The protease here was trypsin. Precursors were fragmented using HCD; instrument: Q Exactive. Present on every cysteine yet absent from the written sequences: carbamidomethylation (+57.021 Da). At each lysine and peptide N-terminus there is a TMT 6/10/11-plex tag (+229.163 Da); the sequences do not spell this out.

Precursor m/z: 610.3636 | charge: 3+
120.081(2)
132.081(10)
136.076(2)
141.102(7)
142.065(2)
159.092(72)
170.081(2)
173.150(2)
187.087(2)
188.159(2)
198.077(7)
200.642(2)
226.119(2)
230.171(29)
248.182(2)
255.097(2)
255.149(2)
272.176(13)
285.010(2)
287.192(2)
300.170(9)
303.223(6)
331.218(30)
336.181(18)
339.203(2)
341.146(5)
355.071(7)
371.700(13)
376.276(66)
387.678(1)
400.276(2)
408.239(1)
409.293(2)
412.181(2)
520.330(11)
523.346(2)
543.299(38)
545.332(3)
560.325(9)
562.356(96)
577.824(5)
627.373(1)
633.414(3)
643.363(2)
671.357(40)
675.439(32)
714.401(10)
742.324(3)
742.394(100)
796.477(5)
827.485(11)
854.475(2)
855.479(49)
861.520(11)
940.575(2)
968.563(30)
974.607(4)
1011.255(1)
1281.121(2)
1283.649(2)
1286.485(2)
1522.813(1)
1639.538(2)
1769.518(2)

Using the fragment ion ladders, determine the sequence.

The precursor, m/z 610.3636 with charge state 3+, has neutral mass 1828.069 Da.

y series | from C-terminus | start H2O + H+ (19.018):
y1 376.276: +357.258 = K(+229.16)
y2 562.356: +186.080 = W
y3 675.439: +113.083 = L/I
y4 861.520: +186.081 = W
y5 974.607: +113.087 = L/I
The gap from the last y ion to the whole peptide (MH+) is 854.47, which corresponds to residues not identified by this step

From a start of one proton (1.007), the b ions read from the N-terminal end:
b1 331.218: +330.211 = T with the terminal +229.16
b3 543.299: +212.081 = a gap that may be D + P (this step gives no order)
b4 671.357: +128.058 = Q
b5 742.394: +71.037 = A
b6 855.479: +113.085 = L/I
b7 968.563: +113.084 = L/I

From these steps alone: T(212.081 Da)QALLWLWK. I and L are not distinguished.

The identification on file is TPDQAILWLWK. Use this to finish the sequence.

212.081 Da is PD, whose residues add up to 212.080.
Whole peptide: calculated 1828.065 Da, measured 1828.069.

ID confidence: near certain
Annotation:
imm. W: 159.092
intact tag: 230.171
int LW-CO: 272.176
int LW: 300.170
a1+: 303.223
b1+: 331.218
int PDQ: 341.146
y1+: 376.276
a2+: 400.276
int PDQA: 412.181
b3+: 543.299
y2-NH3+: 545.332
y2+: 562.356
a4+: 643.363
b4+: 671.357
y3+: 675.439
a5+: 714.401
b5+: 742.394
a6+: 827.485
b6+: 855.479
y4+: 861.520
b7+: 968.563
y5+: 974.607